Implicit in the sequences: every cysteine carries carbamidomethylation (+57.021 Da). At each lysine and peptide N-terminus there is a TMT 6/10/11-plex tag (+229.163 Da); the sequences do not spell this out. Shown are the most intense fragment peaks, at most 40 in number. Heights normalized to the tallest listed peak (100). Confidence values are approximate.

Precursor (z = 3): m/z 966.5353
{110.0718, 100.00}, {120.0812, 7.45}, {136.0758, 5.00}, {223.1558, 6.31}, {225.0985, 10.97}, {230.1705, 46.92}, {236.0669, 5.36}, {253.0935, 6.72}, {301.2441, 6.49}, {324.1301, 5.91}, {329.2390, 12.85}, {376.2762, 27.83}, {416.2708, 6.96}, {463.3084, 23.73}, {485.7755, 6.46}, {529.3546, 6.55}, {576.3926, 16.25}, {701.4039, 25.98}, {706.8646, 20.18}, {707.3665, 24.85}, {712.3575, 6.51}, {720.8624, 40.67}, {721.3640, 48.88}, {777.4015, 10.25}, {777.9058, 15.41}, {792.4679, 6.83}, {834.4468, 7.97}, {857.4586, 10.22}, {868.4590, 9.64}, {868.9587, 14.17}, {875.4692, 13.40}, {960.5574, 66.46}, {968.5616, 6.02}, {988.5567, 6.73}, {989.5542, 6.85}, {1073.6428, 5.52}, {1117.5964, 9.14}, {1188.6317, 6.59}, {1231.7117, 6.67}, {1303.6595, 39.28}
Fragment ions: 376.2762 is y1 +K | 463.3084 is y2 +S | 576.3926 is y3 +L | 792.4679 is y5 +SE | 960.5574 is y7 +PA | 1073.6428 is y8 +I | 1231.7117 is y10 +SA | 329.2390 is b1 +V | 416.2708 is b2 +S | 529.3546 is b3 +L | 701.4039 is b5 +GD | 875.4692 is b7 +SS | 988.5567 is b8 +L | 1117.5964 is b9 +E | 1188.6317 is b10 +A | 1303.6595 is b11 +D | 720.8624 is b12^2+ +H | 777.4015 is b13^2+ +I | 223.1558 is y2-18^2+ | 857.4586 is b7-18 | 868.4590 is b15-18^2+ | 301.2441 is a1 | 225.0985 is int DH-28 | 253.0935 is int DH | 324.1301 is int ADH | 110.0718 is imm(H) | 230.1705 is tag ion | 721.3640 is b12^2+ isotope | 777.9058 is b13^2+ isotope | 868.9587 is b15-18^2+ isotope | 989.5542 is b8 isotope
Peptide call: VSLGDSSLEADHIISAIPASELSK
Posterior probability: 0.99
Lower-ranked matches: none
Modified residues: only the fixed ones; Calculated mass: 2896.5799 Da; Mass error: +1.4 ppm; Share of listed intensity explained: 87%; Bond coverage: 18 of 23; From protein: Protoporphyrinogen oxidase (Ppox, P51175); Residues: 270-293

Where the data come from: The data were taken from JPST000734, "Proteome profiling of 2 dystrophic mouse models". Organism(s): Mus musculus. The sample: strain: C57BL/6 background; material: tibialis anterior muscle; health: mixed: healthy and Duchenne muscular dystrophy models; time: 80 weeks of age; multiplexed genotypes: wild type, mdx, mdx52 (3 mice each); fraction: IEF fraction 32. Proteins were proteolysed with trypsin. Fragment spectra were generated by HCD and measured on Q Exactive.